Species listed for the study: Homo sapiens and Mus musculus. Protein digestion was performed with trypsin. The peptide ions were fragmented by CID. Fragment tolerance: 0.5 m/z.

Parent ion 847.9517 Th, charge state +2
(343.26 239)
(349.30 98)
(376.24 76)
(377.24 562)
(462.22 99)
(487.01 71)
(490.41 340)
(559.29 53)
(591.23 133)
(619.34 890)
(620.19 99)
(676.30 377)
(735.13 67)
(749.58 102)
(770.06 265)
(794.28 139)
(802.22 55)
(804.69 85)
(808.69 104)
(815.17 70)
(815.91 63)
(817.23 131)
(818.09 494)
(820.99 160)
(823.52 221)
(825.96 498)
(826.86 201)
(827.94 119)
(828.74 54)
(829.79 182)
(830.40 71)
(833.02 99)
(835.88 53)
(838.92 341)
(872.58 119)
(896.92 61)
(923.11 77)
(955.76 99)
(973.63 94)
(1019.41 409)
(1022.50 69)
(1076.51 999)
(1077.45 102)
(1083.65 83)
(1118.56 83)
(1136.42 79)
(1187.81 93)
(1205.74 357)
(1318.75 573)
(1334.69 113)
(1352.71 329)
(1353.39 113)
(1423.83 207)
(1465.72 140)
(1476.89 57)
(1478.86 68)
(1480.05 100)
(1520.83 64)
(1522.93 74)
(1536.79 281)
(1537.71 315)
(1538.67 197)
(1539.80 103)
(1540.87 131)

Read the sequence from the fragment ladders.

The precursor is at m/z 847.9517, its charge is 2+, and its neutral mass is 1693.889 Da.

y ions read from the C-terminal end; the starting point is water plus a proton (19.018):
y 343.26: +324.24 = a gap, left open
y 559.29: +216.03 = a gap, perhaps D + T, or E + S
y 823.52: +264.23 = a gap, perhaps T + Y
y 1019.41: +195.89 = a gap, perhaps P + V
y 1076.51: +57.10 = G
y 1205.74: +129.23 = E
y 1318.75: +113.01 = L/I
Gap between the last y ion and the whole peptide (MH+): 376.15 = F with the terminal +229.16

Starting from a proton (1.007), the b series reads from the N-terminus:
b1 377.24: +376.23 = F with the terminal +229.16
b2 490.41: +113.17 = L/I
b3 619.34: +128.93 = E
b4 676.30: +56.96 = G
b6 872.58: +196.28 = a gap, perhaps P + V
b7 973.63: +101.05 = T
b8 1136.42: +162.79 = Y
b10 1352.71: +216.29 = a gap, perhaps D + T, or E + S
b11 1423.83: +71.12 = A
b12 1520.83: +97.00 = P
What remains between the final b ion and the whole peptide (MH+, less water)? 156.06 = R

What the steps support is [TMT6plex]-FLEG<gap 196.28>TY<gap 216.29>APR; they leave the rest open. Each L may be isoleucine.

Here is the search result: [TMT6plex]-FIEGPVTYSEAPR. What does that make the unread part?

Gap 196.28 -> PV (196.121)
Gap 216.29 -> SE (216.075)
The peptide's calculated mass is 1693.888 Da.

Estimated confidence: 0.99
What each peak is:
343.26	y(3)
559.29	y(5)
823.52	y(7)
1019.41	y(9)
1076.51	y(10)
1205.74	y(11)
1318.75	y(12)
377.24	b(1)
490.41	b(2)
619.34	b(3)
676.30	b(4)
872.58	b(6)
973.63	b(7)
1136.42	b(8)
1352.71	b(10)
1423.83	b(11)
1520.83	b(12)
1118.56	b(8)-H2O
1334.69	b(10)-H2O
349.30	a(1)
591.23	a(3)
462.22	a(2) or y(8)++
838.92	p-H2O++
620.19	b(3) isotope
1077.45	y(10) isotope